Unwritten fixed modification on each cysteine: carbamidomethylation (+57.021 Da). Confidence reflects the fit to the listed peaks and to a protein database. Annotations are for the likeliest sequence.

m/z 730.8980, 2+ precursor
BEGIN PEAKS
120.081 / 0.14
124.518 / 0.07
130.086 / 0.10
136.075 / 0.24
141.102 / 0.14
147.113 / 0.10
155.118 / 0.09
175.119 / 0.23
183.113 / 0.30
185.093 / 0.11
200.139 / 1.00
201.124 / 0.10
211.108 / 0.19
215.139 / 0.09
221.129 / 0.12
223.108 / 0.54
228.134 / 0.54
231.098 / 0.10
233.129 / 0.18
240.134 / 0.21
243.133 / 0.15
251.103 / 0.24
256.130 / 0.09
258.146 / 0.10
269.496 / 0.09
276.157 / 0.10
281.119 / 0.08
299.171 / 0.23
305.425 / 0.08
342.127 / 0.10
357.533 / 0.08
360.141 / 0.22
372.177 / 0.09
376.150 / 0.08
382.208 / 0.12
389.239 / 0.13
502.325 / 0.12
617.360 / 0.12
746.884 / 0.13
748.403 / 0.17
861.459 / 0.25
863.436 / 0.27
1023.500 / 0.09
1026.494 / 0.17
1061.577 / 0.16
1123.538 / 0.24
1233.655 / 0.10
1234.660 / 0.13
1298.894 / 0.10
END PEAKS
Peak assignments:
mz,ion
147.11,y1
276.16,y2
389.24,y3
502.33,y4
861.46,y7
1061.58,y9
1233.66,y11
228.13,b2
299.17,b3
130.09,y1-NH3
258.15,y2-H2O
211.11,b2-NH3
382.21,b4-H2O
200.14,a2
342.13,internal-TEE-H2O
360.14,internal-TEE
372.18,internal-EEI
1234.66,y11 isotope
Potential peptides:
* NLATTVTEEILEK (99%)
Formula: C63H109N15O24; Theoretical neutral mass: 1459.7770 Da; Precursor mass error: +3.0 ppm; Cleavages seen: 8 of 12; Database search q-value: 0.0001; Protein match: Heterogeneous nuclear ribonucleoprotein R (HNRNPR, O43390); Taxon: Homo sapiens; Order taken from the database: N1-L2, T5-V6, T7-E9
Another precursor seems to contribute: SYSPYDMLESIR (2+, m/z 730.84): y1 175.12, b2 251.10, y5 617.36, y6 748.40, y8 1026.49, y9 1123.54

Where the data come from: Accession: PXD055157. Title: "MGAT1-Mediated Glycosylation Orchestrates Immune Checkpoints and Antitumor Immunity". The material is from Homo sapiens. Sample conditions: strain: MDA-MB-468; material: cell lysate; extract: anti-Flag immunopurification, on-bead digest. The enzyme used for digestion was trypsin. Acquired on Q Exactive Plus with HCD.